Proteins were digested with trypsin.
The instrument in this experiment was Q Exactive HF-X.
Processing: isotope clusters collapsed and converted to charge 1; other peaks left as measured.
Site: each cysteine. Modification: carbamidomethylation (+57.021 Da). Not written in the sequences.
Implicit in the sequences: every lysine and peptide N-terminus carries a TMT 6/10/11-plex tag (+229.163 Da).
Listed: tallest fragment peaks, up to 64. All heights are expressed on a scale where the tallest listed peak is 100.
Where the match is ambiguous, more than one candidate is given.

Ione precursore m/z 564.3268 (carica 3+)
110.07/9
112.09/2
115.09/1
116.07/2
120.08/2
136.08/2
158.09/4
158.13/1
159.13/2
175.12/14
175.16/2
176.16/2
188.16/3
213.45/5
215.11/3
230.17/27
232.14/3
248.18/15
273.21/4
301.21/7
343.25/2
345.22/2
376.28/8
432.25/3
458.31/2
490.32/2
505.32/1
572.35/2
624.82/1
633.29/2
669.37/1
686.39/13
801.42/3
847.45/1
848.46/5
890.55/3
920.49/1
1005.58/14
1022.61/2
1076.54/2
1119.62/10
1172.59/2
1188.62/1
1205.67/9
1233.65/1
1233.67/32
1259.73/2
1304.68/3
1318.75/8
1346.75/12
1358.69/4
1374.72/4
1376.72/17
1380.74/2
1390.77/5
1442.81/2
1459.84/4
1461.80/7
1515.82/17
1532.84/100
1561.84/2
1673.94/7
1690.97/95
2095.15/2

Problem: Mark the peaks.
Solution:
- 1690.97: prec
- 1233.67: b7
- 230.17: tag ion
- 1005.58: b5
- 175.12: y1
- 686.39: y6
- 1346.75: b8
- 1119.62: b6
- 1205.67: a7
- 1318.75: a8
- 301.21: b1
- 1390.77: y10
- 158.09: y1-NH3
- 1459.84: b9
- 273.21: a1
- 890.55: b4
- 432.25: b2
- 801.42: y7
- 215.11: y2-NH3
- 232.14: y2
- 345.22: y3
- 112.09: imm. R-NH3
- 1259.73: y9
- 1442.81: b9-NH3
- 458.31: y4
- 572.35: y5
- 669.37: y6-NH3

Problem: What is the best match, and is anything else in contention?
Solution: AMTKDNNLLGR 0.99

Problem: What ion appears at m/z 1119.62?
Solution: It is b6 at m/z 1119.62: the first 6 residues (AMTKDN), charge 1+.

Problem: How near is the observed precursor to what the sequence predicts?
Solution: Calculation gives m/z 564.3273, hence an error of -0.9 ppm.

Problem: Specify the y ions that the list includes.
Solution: y1, y2, y3, y4, y5, y6, y7, y9 and y10.